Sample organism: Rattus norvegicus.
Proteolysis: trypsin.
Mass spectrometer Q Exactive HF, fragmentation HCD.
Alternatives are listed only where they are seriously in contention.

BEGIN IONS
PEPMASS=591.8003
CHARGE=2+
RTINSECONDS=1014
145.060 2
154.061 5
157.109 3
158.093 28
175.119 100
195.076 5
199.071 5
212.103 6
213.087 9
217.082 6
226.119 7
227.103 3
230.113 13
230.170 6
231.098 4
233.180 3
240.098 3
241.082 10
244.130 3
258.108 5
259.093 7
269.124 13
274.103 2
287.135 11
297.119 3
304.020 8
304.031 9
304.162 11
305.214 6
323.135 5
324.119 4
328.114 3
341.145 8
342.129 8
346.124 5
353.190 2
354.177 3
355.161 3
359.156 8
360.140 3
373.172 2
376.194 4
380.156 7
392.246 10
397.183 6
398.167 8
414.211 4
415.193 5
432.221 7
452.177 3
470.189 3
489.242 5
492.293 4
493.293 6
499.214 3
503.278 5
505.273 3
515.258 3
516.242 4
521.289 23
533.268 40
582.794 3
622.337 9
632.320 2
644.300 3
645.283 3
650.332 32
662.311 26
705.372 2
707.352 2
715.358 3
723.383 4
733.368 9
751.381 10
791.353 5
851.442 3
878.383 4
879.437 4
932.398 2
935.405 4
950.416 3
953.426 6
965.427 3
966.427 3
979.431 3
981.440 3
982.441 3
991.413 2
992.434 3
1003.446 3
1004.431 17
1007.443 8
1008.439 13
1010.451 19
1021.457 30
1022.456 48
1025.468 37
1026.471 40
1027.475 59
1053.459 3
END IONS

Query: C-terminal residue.
Arginine, written R.

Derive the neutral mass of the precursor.
Computed: 1181.586 Da. Method: (m/z − 1.00728) × 2.

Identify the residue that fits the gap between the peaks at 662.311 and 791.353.
That is a gap of 129.042, so it matches glutamate (E) (residue mass 129.043).

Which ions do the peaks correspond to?
y1-H2O = 157.109; y1-NH3 = 158.093; y1 = 175.119; y2-NH3 = 287.135; y2 = 304.162; intact tag = 305.214; int(ETQ-H2O) = 341.145; int(EET-H2O) = 342.129; int(ETQ) = 359.156; int(EET) = 360.140; b1 = 392.246; y3-H2O = 414.211; y3-NH3 = 415.193; y3 = 432.221; a2 = 493.293; b2-H2O = 503.278; y4-H2O = 515.258; y4-NH3 = 516.242; b2 = 521.289; y4 = 533.268; parent-H2O++ = 582.794; a3 = 622.337; b3-H2O = 632.320; y5-H2O = 644.300; y5-NH3 = 645.283; b3 = 650.332; y5 = 662.311; a4 = 723.383; b4-H2O = 733.368; b4 = 751.381; y6 = 791.353; a5 = 851.442; b5 = 879.437

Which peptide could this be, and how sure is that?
{"(tmtpro)-SEETQER": "secure"}

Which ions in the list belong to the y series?
y1, y2, y3, y4, y5 and y6.

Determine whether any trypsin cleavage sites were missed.
No missed cleavages.

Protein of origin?
Eukaryotic translation initiation factor 4B (Eif4b, Q5RKG9), residues 409 to 415.

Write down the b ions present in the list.
b1, b2, b3, b4 and b5.